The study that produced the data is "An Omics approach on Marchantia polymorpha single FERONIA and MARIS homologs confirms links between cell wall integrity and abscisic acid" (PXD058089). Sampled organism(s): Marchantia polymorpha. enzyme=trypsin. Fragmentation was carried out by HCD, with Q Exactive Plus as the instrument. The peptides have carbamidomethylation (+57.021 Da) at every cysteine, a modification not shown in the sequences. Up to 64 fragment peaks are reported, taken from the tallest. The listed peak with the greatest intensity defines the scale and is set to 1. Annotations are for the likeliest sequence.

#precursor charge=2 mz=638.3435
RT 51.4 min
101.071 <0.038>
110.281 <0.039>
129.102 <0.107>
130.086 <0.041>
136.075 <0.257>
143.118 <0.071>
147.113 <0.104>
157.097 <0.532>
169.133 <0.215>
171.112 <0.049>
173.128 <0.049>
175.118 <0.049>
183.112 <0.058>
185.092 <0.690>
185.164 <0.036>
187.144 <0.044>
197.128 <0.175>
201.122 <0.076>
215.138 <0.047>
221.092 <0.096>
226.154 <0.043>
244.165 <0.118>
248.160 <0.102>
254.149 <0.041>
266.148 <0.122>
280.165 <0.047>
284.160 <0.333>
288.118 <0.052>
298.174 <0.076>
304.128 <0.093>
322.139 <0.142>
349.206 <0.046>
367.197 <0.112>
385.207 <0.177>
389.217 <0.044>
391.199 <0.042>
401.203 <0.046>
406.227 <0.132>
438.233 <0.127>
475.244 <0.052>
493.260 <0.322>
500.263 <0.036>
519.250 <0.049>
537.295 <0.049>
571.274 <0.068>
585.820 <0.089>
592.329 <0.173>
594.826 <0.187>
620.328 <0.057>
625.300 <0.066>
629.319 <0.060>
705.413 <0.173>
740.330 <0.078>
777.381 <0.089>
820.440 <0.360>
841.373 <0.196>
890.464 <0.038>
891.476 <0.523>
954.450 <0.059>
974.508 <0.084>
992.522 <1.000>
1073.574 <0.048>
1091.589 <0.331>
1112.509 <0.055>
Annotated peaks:
  992.522 y10
  185.092 b2
  157.097 a2
  891.476 y9
  820.440 y8
  284.160 b3
  1091.589 y11
  493.260 y5
  169.133 internal-PV-CO
  594.826 y12++
  385.207 b4
  197.128 internal-PV
  705.413 y7
  592.329 y6
  406.227 y4
  438.233 b5-H2O
  266.148 b3-H2O
  367.197 b4-H2O
  129.102 y1-H2O
  147.113 y1
  248.160 y2
  585.820 y12-H2O++
  974.508 y10-H2O
  201.122 internal-VT
  298.174 internal-PVT
  571.274 b6
  183.112 internal-VT-H2O
  288.118 internal-TAD
  173.128 internal-VT-CO
  537.295 y11-H2O++
  1073.574 y11-H2O
  280.165 internal-PVT-H2O
  349.206 y3
  401.203 internal-TADL
  130.086 y1-NH3
Sequence: SPVTADLVSGTTK (prob. 0.99)
Mods: none
Chemical formula: C54H94N14O21
Calculated monoisotopic mass: 1274.6718 Da
Share of listed intensity explained: 77%
Backbone bonds with an ion: 12 of 12
Order taken from the database: none